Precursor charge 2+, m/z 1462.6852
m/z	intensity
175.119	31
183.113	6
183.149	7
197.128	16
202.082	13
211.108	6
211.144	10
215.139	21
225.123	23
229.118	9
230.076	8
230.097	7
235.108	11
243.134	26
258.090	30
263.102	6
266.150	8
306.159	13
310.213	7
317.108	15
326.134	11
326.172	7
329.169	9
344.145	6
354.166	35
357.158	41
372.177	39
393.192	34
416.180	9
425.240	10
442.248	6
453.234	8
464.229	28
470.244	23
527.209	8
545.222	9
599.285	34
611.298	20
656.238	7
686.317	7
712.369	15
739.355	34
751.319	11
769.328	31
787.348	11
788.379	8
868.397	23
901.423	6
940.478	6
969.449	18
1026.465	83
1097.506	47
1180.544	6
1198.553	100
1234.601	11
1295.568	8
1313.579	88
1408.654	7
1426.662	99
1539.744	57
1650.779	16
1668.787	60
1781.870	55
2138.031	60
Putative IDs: {"EIEVDNSPC[Carbamidomethyl]VLEILDTAGTEQFASMR": "very strong, 99%"}
Modifications: carbamidomethylation on C9 | Formula: C123H198N32O46S2 | Monoisotopic mass: 2923.3579 Da | Bond coverage: 19 of 25 | Residues the ladder does not order: E1-I2, V4-S7, P8-V10
Peak identities:
175.119  y1
306.159  y2
393.192  y3
464.229  y4
611.298  y5
739.355  y6
868.397  y7
969.449  y8
1026.465  y9
1097.506  y10
1198.553  y11
1313.579  y12
1426.662  y13
1539.744  y14
1668.787  y15
1781.870  y16
2138.031  y19
243.134  b2
372.177  b3
787.348  b7
1180.544  y11-18
1295.568  y12-18
1408.654  y13-18
1650.779  y15-18
225.123  b2-18
354.166  b3-18
453.234  b4-18
215.139  a2
202.082  int(NS)
211.108  int(EV-18)
229.118  int(EV)
230.076  int(DN)
230.097  int(PC[Carbamidomethyl]-28)
258.090  int(PC[Carbamidomethyl])
317.108  int(DNS)
326.134  int(EVD-18)
344.145  int(EVD)
357.158  int(PC[Carbamidomethyl]V)
416.180  int(VDNS)
470.244  int(PC[Carbamidomethyl]VL)
599.285  int(PC[Carbamidomethyl]VLE)
712.369  int(PC[Carbamidomethyl]VLEI)

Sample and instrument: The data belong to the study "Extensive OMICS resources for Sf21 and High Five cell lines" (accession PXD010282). The study covers Spodoptera frugiperda and Trichoplusia ni. Sample details: strain: Sf21; material: cells; extract: tryptic peptides, high pH reversed-phase prefractionated; method: MaxQuant Andromeda peak list, HCD FTMS. Protease for the digest: trypsin. Note that fragments of known charge are reported as if singly charged.